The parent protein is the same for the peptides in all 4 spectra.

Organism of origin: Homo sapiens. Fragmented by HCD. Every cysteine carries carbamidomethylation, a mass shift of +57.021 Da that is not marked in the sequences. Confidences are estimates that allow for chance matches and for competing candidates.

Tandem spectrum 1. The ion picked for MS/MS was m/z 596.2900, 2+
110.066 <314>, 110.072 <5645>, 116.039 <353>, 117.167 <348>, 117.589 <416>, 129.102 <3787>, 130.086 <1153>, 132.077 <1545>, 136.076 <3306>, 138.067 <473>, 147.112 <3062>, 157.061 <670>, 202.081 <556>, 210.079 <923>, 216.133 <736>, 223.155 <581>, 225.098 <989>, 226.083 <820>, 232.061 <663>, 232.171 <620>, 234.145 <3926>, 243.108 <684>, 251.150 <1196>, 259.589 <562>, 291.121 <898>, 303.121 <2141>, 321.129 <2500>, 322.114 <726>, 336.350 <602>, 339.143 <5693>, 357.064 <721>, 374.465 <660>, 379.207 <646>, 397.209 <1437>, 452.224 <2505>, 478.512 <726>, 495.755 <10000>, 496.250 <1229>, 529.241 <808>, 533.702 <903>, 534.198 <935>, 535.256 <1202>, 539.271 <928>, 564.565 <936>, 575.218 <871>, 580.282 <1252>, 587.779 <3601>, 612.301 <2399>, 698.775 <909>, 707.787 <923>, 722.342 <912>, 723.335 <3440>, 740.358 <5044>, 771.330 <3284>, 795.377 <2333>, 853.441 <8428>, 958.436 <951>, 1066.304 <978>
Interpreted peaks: y1 147.112, y2 234.145, y3 397.209, y5 612.301, y6 740.358, y7 853.441, y8(2+) 495.755, y9(2+) 539.271, b2 202.081, b3 339.143, b4 452.224, b5 580.282, b7 795.377, b8 958.436, y1-H2O 129.102, y1-NH3 130.086, y2-H2O 216.133, y6-H2O 722.342, y6-NH3 723.335, b3-H2O 321.129, b3-NH3 322.114, precursor-NH3(2+) 587.779, internal HL-CO 223.155, internal SH 225.098, internal HL 251.150, internal HLQ 379.207, Imm-H 110.072, Imm-Y 136.076
Best match: NSHLQTNYSK
P(correct): 0.99

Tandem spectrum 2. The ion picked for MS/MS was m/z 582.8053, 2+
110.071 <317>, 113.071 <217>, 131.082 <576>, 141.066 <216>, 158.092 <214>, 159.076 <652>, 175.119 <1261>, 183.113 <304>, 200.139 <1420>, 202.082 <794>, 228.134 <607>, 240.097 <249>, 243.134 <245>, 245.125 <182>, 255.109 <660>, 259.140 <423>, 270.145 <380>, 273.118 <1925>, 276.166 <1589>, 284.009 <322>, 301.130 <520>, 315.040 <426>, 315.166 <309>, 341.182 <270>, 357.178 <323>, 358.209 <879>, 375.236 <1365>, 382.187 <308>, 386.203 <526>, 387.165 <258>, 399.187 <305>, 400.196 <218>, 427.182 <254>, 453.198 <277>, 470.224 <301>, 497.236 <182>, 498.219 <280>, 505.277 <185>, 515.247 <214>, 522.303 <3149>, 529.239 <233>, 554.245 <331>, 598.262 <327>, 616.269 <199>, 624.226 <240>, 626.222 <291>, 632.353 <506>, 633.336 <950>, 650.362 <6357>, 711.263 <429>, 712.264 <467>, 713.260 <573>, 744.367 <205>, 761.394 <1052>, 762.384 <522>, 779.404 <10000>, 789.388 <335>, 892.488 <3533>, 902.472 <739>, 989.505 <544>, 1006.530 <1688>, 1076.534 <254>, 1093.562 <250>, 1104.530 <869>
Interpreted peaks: y1 175.119, y2 276.166, y3 375.236, y4 522.303, y5 650.362, y6 779.404, y7 892.488, y8 1006.530, y9 1093.562, b2 159.076, b3 273.118, b4 386.203, b5 515.247, y1-NH3 158.092, y2-NH3 259.140, y3-NH3 358.209, y4-NH3 505.277, y5-H2O 632.353, y5-NH3 633.336, y6-H2O 761.394, y6-NH3 762.384, y8-NH3 989.505, y9-NH3 1076.534, b2-H2O 141.066, b3-H2O 255.109, b5-H2O 497.236, b5-NH3 498.219, a2 131.082, a3 245.125, internal NL-CO 200.139, internal SN 202.082, internal NL 228.134, internal LE 243.134, internal SNL 315.166, internal NLE 357.178
Best match: ASNLEQFVTR
P(correct): 0.99

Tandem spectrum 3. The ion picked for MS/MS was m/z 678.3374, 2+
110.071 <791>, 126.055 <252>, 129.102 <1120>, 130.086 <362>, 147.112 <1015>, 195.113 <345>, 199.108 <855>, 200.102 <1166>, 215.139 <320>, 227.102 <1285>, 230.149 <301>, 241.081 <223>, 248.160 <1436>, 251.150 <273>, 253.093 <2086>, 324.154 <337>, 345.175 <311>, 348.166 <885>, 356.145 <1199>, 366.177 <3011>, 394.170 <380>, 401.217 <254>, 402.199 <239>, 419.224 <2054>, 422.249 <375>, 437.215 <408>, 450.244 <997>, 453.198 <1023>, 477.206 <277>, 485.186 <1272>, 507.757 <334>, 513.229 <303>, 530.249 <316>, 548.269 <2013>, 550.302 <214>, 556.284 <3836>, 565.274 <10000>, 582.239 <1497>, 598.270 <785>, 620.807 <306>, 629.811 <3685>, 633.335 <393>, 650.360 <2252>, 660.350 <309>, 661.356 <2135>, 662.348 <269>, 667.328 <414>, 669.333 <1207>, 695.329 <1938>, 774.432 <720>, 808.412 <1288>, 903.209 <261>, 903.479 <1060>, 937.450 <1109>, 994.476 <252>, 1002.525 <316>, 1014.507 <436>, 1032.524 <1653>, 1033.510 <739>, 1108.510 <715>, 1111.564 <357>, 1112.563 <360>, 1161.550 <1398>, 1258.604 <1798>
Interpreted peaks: y1 147.112, y2 248.160, y4 419.224, y5 548.269, y6 661.356, y7 774.432, y8 903.479, y9 1032.524, y10 1161.550, y11 1258.604, y11(2+) 629.811, b2 195.113, b3 324.154, b4 453.198, b5 582.239, b6 695.329, b7 808.412, b8 937.450, b9 994.476, b10 1108.510, y1-H2O 129.102, y1-NH3 130.086, y2-H2O 230.149, y3-NH3 345.175, y4-H2O 401.217, y4-NH3 402.199, y5-H2O 530.249, y9-H2O 1014.507, y9-H2O(2+) 507.757, y11-H2O(2+) 620.807, a6 667.328, precursor-H2O(2+) 669.333, internal PE-CO 199.108, internal PE 227.102, internal PEE 356.145, internal PEEE 485.186, internal PEEEI 598.270
Best match: PPEEEIIEGNTK
P(correct): 0.99

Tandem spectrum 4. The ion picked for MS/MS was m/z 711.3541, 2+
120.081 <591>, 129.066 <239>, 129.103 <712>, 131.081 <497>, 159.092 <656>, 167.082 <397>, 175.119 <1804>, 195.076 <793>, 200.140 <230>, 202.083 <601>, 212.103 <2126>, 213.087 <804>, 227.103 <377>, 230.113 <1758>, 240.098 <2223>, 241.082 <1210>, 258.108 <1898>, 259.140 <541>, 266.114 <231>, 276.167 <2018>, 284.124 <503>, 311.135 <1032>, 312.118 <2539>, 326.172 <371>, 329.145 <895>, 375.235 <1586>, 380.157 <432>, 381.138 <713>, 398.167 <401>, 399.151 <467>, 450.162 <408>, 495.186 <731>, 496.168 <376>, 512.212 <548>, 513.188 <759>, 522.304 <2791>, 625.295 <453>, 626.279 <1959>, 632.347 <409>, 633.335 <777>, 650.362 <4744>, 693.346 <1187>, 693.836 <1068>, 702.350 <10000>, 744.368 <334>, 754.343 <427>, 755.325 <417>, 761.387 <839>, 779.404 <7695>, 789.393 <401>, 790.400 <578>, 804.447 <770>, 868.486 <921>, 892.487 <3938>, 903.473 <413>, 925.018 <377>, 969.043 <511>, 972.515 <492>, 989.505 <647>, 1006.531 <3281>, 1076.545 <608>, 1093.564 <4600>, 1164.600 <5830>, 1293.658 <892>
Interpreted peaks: y1 175.119, y2 276.167, y3 375.235, y4 522.304, y5 650.362, y6 779.404, y7 892.487, y8 1006.531, y9 1093.564, y10 1164.600, b2 258.108, b3 329.145, y2-NH3 259.140, y5-H2O 632.347, y5-NH3 633.335, y6-H2O 761.387, y8-NH3 989.505, y9-NH3 1076.545, b2-H2O 240.098, b2-NH3 241.082, b3-H2O 311.135, b3-NH3 312.118, b4-H2O 398.167, b4-NH3 399.151, b5-H2O 512.212, b6-H2O 625.295, b6-NH3 626.279, b7-H2O 754.343, b7-NH3 755.325, a2 230.113, precursor-H2O(2+) 702.350, internal SN 202.083, Imm-F 120.081
Best match: QEASNLEQFVTR
P(correct): 0.99

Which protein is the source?
N-terminal EF-hand calcium-binding protein 1 (NECAB1, Q8N987).

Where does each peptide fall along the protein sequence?
QEASNLEQFVTR (122-133), ASNLEQFVTR (124-133), PPEEEIIEGNTK (237-248), NSHLQTNYSK (312-321).

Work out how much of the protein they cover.
Coverage 10% (34/351 residues).